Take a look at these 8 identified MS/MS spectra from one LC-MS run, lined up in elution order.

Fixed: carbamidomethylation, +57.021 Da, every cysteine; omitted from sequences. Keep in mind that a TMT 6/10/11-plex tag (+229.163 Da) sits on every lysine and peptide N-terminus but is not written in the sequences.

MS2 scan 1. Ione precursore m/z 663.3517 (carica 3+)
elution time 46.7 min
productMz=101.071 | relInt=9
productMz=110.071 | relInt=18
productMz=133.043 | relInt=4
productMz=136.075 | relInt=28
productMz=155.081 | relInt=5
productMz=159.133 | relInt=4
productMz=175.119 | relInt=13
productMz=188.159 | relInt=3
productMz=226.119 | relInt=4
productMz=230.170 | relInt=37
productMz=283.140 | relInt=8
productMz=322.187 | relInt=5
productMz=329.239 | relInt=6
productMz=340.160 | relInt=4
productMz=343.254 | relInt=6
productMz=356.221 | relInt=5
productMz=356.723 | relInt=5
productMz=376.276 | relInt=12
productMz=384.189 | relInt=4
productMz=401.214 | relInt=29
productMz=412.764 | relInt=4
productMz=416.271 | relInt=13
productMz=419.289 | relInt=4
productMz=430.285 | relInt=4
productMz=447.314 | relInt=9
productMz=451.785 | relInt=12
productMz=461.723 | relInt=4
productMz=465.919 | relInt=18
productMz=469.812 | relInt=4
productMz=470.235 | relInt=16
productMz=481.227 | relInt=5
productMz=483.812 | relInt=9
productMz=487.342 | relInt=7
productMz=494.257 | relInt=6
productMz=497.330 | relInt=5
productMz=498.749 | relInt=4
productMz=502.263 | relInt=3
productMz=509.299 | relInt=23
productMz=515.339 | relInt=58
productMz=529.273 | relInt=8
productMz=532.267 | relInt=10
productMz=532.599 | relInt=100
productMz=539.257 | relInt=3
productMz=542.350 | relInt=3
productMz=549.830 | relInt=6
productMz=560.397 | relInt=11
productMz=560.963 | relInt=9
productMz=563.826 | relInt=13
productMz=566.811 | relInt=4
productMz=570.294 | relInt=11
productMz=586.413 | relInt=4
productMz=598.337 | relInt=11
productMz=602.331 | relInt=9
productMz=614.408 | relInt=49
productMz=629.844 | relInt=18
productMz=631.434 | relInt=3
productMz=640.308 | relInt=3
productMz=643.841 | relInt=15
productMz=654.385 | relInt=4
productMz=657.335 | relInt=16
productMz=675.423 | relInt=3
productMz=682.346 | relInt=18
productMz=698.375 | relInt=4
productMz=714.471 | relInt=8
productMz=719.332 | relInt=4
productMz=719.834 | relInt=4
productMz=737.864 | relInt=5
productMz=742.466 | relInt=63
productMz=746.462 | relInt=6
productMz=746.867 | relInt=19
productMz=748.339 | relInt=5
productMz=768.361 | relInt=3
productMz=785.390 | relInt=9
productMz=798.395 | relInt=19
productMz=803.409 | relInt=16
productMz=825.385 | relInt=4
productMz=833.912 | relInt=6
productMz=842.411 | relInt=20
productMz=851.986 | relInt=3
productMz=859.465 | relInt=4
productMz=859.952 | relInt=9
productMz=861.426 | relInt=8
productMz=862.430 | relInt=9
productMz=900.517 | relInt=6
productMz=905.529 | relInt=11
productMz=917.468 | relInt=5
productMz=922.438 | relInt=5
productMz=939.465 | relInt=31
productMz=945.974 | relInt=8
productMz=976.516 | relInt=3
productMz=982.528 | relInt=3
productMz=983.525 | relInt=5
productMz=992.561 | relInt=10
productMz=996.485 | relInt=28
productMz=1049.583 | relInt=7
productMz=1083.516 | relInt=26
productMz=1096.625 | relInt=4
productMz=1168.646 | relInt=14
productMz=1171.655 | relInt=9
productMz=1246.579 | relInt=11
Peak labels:
y1	175.119
y3	401.214
y4	529.273
y5	657.335
y6	785.390
y7	842.411
y8	939.465
y8^2	470.235
y9	996.485
y9^2	498.749
y10	1083.516
y11	1246.579
b1	329.239
b2	416.271
b3	515.339
b4	614.408
b5	742.466
b6	905.529
b7	992.561
b8	1049.583
y3-NH3	384.189
y5-NH3	640.308
y6-NH3	768.361
y7-NH3	825.385
y8-NH3	922.438
y8-NH3^2	461.723
b3-H2O	497.330
a3	487.342
a4	586.413
a5	714.471
int. GP	155.081
int. QP	226.119
int. PGQ	283.140
int. GPGQ	340.160
int. PGQQQ	539.257
imm Q	101.071
imm Y	136.075
cleaved tag	230.170
Peptide: VSVVQYSGPGQQQPER (almost certain)

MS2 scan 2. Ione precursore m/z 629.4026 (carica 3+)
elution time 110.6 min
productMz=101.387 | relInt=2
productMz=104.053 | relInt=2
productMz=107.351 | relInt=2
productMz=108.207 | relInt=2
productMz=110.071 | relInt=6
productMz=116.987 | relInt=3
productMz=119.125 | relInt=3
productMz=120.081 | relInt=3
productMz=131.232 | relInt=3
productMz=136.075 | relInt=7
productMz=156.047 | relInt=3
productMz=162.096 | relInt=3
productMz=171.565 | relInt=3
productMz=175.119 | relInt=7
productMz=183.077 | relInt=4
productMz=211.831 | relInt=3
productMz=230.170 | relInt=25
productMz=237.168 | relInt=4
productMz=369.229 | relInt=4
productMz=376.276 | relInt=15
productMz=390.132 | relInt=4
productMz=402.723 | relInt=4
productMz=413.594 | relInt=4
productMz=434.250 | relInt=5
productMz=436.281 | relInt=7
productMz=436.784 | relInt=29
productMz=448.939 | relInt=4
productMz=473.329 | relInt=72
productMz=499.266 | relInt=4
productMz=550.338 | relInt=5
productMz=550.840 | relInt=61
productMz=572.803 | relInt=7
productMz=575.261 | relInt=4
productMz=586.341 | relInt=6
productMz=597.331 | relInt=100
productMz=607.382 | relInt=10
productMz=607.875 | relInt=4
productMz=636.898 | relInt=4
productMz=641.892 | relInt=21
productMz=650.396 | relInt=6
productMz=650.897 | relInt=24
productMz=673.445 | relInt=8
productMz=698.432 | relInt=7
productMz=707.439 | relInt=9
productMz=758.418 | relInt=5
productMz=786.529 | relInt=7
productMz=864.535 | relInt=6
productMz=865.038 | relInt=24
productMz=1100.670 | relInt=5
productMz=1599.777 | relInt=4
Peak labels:
y1	376.276
y2	473.329
y2^2	237.168
y4	673.445
y5	786.529
b4^2	436.784
b6	1100.670
b6^2	550.840
b7^2	607.382
b8^2	650.897
b9^2	707.439
b8-H2O^2	641.892
b9-H2O^2	698.432
cleaved tag	230.170
Peptide: IKGDLDISIPK (almost certain)

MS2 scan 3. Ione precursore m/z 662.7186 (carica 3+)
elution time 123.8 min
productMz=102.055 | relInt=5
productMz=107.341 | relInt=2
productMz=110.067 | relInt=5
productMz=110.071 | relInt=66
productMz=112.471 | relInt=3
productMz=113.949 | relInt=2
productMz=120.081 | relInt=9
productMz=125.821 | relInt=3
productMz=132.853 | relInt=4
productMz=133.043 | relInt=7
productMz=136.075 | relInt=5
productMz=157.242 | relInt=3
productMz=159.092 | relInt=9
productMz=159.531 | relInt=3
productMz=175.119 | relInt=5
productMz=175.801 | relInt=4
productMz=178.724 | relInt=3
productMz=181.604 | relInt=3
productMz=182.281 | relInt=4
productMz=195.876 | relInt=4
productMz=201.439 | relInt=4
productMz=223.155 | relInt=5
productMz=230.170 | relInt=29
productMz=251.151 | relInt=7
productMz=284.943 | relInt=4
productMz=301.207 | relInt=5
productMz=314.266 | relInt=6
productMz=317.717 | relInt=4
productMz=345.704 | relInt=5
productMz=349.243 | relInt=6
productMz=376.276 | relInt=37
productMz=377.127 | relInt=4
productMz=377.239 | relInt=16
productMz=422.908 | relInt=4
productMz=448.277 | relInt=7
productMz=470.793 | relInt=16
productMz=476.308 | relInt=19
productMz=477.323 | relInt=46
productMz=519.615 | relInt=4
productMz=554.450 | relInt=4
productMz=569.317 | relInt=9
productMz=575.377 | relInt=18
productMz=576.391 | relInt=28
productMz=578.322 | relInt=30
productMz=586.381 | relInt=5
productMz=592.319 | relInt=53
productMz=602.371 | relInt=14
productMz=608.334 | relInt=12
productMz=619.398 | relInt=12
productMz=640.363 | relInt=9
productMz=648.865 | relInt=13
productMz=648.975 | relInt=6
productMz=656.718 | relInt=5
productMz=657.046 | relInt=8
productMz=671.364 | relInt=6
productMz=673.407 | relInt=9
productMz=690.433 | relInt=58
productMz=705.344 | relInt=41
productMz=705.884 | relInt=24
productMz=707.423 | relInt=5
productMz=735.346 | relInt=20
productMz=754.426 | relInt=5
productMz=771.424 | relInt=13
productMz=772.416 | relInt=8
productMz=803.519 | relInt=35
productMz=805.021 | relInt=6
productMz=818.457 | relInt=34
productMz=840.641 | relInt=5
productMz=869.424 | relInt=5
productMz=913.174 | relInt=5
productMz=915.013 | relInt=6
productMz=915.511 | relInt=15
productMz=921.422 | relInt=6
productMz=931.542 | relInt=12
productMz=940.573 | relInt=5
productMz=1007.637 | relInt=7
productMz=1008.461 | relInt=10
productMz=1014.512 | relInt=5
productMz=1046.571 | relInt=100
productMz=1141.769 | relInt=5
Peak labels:
y1	376.276
y2	477.323
y3	576.391
y4	690.433
y5	803.519
y6	940.573
y6^2	470.793
b1	377.239
b2	476.308
b3	575.377
b5	818.457
b6	931.542
b7	1046.571
b8^2	592.319
b9^2	648.865
b10^2	705.884
y4-NH3	673.407
y9-NH3^2	640.363
a1	349.243
prec-H2O^3	656.718
prec-NH3^3	657.046
int. HL-CO	223.155
int. HL	251.151
imm H	110.071
imm F	120.081
cleaved tag	230.170
Peptide: FVVDQLDHLNVTK (almost certain)
Apparently also in the isolation window: AMASDLCSWGTELCR, charge 3, m/z 662.64; its peaks: y1 175.119, b5 705.344, y6 735.346, y7 921.422, y8 1008.461

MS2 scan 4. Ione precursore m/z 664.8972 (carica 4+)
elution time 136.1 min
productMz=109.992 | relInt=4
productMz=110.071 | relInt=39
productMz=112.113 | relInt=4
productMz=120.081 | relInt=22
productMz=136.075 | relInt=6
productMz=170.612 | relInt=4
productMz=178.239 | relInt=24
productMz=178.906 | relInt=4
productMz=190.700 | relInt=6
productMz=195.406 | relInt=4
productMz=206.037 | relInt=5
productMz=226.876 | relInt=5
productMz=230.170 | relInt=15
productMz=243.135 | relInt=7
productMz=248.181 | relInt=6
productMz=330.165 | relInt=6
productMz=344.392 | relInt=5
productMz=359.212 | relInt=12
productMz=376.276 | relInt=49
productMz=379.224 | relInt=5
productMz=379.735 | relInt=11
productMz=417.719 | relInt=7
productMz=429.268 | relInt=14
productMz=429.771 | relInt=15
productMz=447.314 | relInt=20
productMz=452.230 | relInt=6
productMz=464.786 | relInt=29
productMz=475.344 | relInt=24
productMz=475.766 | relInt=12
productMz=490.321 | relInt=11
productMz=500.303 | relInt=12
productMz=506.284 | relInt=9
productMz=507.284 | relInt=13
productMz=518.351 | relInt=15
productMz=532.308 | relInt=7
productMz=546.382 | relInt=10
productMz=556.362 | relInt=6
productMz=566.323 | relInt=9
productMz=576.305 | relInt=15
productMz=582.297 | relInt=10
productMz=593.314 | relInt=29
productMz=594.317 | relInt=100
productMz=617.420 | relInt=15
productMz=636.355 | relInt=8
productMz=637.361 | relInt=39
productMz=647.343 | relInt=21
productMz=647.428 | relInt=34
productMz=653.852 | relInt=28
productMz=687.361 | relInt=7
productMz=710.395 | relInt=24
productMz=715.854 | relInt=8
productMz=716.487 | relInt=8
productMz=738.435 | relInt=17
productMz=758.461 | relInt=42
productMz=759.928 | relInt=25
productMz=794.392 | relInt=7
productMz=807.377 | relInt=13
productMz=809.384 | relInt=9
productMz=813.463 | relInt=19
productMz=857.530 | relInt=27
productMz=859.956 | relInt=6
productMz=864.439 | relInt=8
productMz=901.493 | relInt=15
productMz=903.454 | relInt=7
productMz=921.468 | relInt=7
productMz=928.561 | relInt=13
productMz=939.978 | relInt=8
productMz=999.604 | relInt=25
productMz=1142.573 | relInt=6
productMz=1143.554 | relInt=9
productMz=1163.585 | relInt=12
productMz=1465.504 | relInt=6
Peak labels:
y1	376.276
y2	475.344
y3	546.382
y4	647.428
b6	758.461
b7	857.530
b8	928.561
b9	999.604
cleaved tag	230.170
Peptide: LTGTVGVAAVTAGPGLTNTVTAVK (highly likely)

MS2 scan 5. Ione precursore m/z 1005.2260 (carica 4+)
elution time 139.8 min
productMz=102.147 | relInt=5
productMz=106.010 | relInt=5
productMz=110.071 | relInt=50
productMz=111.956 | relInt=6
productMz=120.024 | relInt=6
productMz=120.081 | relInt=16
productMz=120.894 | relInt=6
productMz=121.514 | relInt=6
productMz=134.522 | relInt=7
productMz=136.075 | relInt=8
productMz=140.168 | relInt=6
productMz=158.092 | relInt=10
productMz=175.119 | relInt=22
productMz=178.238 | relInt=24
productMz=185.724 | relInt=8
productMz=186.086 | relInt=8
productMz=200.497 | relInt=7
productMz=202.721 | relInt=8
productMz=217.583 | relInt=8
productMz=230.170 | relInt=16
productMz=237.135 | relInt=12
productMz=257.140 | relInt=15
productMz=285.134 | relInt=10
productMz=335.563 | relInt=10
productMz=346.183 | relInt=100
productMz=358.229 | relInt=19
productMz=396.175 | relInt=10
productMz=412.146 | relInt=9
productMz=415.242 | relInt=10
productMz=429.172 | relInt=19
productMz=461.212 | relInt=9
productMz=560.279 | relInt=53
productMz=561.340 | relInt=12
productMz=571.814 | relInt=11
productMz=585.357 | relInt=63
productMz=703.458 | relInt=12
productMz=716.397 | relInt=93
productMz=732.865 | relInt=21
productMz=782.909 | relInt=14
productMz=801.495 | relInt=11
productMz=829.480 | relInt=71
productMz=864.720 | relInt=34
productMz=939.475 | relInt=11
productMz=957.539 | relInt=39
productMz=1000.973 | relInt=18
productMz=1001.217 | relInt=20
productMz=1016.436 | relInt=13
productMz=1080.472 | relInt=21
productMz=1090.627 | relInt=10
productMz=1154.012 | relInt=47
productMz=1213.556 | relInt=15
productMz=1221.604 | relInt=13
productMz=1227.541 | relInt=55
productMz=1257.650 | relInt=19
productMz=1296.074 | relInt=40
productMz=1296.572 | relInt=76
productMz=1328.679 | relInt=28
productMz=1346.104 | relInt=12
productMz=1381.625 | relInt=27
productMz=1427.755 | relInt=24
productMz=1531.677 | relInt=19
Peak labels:
y1	175.119
y3	346.183
y4	461.212
y5	560.279
y13^2	732.865
y18^2	1080.472
y19^2	1154.012
y20^2	1227.541
y21^2	1296.074
b1	358.229
b3	585.357
b4	716.397
b5	829.480
b6	957.539
b9	1257.650
b10	1328.679
b11	1427.755
b12^2	782.909
y1-NH3	158.092
prec-NH3^4	1000.973
int. NA	186.086
int. VH	237.135
int. HF-CO	257.140
int. HF	285.134
int. QNAD	429.172
imm H	110.071
imm F	120.081
imm Y	136.075
cleaved tag	230.170
prec-NH3^4+i	1001.217
y21^2+i	1296.572
Peptide: QLNMIQNADAVHFFCNYEESRGNYLVDVDGNR (almost certain)

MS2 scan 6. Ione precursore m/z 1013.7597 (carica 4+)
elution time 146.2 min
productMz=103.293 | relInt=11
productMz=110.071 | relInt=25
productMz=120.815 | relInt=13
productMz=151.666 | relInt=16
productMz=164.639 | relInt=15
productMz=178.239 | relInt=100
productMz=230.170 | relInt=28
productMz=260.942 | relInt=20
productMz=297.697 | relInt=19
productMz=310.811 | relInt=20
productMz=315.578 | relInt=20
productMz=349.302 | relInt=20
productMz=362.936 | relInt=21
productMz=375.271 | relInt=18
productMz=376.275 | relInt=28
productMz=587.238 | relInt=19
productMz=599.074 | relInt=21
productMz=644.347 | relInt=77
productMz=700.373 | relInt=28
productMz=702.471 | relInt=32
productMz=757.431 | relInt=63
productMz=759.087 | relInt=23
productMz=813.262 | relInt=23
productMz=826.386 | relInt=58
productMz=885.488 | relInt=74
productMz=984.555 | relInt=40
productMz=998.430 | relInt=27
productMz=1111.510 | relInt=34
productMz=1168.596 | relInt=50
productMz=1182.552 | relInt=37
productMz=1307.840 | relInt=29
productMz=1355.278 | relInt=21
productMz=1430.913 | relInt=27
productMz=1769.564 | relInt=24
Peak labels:
y7	826.386
y9	998.430
y10	1111.510
y11	1182.552
b4	644.347
b5	757.431
b6	885.488
b7	984.555
b19^2	1168.596
imm H	110.071
cleaved tag	230.170
Peptide: GEEVLQVPMSSTSPDRVFFHLNAVALGDGGLYTCR (highly likely)

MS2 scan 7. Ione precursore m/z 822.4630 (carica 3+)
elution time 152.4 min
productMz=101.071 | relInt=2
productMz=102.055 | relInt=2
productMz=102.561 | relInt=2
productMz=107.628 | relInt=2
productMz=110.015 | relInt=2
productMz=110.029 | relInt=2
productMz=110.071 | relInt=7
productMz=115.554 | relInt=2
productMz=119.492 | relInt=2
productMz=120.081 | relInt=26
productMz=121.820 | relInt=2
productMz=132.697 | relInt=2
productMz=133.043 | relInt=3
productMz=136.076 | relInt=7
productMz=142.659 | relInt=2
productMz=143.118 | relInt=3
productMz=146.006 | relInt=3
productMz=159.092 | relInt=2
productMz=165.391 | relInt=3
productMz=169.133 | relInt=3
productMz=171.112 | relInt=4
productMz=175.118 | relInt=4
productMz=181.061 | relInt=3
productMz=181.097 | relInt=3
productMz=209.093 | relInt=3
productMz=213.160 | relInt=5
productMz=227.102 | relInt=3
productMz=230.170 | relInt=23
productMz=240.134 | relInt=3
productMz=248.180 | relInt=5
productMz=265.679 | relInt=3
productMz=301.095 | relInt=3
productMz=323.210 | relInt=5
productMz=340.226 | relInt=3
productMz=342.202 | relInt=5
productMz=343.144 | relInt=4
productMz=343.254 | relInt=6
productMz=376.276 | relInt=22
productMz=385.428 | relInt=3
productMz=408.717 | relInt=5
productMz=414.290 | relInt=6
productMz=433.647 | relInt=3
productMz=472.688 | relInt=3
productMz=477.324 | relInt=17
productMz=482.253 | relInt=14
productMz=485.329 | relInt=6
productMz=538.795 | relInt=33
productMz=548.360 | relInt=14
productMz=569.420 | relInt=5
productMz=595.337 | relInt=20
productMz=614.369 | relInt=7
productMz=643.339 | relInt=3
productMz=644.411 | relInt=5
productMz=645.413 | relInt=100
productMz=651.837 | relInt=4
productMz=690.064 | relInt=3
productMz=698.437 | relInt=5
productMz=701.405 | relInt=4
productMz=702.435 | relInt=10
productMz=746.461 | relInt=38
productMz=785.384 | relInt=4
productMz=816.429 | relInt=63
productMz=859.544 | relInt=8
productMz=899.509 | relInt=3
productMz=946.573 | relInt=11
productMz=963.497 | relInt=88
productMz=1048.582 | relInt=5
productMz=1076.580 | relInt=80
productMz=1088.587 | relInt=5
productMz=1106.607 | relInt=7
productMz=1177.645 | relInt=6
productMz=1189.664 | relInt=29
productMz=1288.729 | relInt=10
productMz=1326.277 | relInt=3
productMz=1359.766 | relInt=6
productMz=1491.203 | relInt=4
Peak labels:
y1	376.276
y2	477.324
y3	548.360
y4	645.413
y4^2	323.210
y5	746.461
y6	859.544
y7	946.573
y8	1106.607
y9	1177.645
b1	343.254
b2	414.290
b3	485.329
b4	614.369
b5	701.405
b6	816.429
b7	963.497
b8	1076.580
b9	1189.664
b10	1288.729
b11	1359.766
y3-H2O^2	265.679
y8-H2O	1088.587
a8	1048.582
int. VA-CO	143.118
int. VA	171.112
int. IV	213.160
imm E	102.055
imm F	120.081
imm C(cam)	133.043
cleaved tag	230.170
Peptide: LAAESDFIIVACSLTPATK (almost certain)

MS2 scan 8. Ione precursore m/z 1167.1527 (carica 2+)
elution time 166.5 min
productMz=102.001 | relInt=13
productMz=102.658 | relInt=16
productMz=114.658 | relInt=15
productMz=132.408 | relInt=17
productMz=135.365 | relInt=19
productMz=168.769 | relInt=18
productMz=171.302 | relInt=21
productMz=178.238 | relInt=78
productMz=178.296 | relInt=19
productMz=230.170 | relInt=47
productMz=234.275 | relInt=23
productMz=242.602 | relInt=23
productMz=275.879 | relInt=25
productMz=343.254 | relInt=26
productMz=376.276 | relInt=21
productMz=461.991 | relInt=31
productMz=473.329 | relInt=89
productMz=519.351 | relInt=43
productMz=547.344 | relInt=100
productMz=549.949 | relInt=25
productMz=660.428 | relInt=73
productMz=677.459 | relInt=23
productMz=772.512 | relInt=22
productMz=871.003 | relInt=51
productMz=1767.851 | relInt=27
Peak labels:
y1	376.276
y2	473.329
b3	547.344
b4	660.428
a3	519.351
cleaved tag	230.170
Peptide: FGLIPEEFFQFLYPK (highly likely)

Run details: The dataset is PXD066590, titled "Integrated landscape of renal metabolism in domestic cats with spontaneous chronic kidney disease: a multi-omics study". In terms of species, the sample is from Felis catus. Sample conditions: material: kidney medulla. The proteins had been digested by trypsin. Spectrometer: Orbitrap Fusion Lumos.